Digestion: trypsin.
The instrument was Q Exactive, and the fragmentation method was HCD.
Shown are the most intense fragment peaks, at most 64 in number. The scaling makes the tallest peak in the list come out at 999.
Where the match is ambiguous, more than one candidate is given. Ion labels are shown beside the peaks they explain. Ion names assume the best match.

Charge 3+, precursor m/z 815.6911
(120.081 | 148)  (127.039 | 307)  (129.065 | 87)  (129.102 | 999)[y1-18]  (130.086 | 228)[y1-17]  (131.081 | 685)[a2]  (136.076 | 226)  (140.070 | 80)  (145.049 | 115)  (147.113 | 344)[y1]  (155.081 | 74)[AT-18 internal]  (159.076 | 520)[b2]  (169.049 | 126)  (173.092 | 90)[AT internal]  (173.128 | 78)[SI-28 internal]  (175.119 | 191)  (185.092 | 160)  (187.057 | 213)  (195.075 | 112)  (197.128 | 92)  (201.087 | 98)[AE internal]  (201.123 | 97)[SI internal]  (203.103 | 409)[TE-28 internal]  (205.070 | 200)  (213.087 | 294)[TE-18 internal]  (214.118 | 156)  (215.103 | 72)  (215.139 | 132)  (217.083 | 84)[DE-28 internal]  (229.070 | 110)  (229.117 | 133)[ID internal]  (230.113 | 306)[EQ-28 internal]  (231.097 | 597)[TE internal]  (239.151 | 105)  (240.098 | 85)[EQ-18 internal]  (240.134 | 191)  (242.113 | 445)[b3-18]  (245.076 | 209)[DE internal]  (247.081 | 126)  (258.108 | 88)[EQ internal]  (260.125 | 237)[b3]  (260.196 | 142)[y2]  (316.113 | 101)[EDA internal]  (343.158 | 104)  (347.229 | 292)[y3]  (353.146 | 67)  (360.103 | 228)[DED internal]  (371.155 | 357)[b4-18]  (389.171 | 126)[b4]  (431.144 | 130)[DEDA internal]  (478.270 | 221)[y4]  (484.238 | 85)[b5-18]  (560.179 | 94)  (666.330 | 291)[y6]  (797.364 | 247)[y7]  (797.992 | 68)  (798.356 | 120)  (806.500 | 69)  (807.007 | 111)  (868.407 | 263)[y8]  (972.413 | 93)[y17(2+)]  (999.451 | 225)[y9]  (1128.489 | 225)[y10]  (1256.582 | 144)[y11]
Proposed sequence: SATEIDEDAEQKEMAMGMMSIK, probability 0.99
Modified residues: none
Formula: C98H165N25O39S4
Monoisotopic mass: 2444.0579 Da
Mass error: -2.6 ppm
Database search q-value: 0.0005
Stretches of unproven order: S1-A2, D6-Q11, G17-M18